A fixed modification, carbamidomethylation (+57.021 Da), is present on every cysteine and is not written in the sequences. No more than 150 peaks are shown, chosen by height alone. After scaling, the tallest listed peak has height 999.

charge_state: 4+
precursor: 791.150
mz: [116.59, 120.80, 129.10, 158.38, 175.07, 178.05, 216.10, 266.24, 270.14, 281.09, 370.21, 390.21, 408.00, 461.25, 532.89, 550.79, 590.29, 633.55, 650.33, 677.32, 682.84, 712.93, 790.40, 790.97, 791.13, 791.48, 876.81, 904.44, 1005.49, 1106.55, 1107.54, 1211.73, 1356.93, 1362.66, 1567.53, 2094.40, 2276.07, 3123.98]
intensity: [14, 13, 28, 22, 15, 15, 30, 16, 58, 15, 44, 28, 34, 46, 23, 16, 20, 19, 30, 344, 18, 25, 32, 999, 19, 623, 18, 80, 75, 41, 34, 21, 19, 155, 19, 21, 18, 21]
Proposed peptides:
- SSLGAVQNRLDSAVTNLNNTTTNLSEAQSR (strong, 90%)
Elemental formula: C127H217N43O51 | Calculated monoisotopic mass: 3160.5709 Da | Source protein: Flagellin (fliC, P04949) | Protein's organism: Escherichia coli | Observed mass: 3160.571 Da
Matched peaks: 677.32 y6, 904.44 y8, 1005.49 y9, 270.14 b3-H2O, 461.25 y4, 1106.55 y10, 216.10 int TN, 650.33 b13^2+, 390.21 y3, 590.29 y5, 175.07 b2

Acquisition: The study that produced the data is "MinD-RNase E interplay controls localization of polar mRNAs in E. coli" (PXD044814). Species sampled: Escherichia coli. Sample conditions: strain: chi1488 (minicell-producing); material: minicells (cell poles); extract: anti-GFP pull-down of MS2-GFP-bound RNA, on-bead tryptic digest. Digested with trypsin. Acquisition was done on Q Exactive Plus. The peak lists were processed by MaxQuant, which moves fragments of known charge to their 1+ m/z.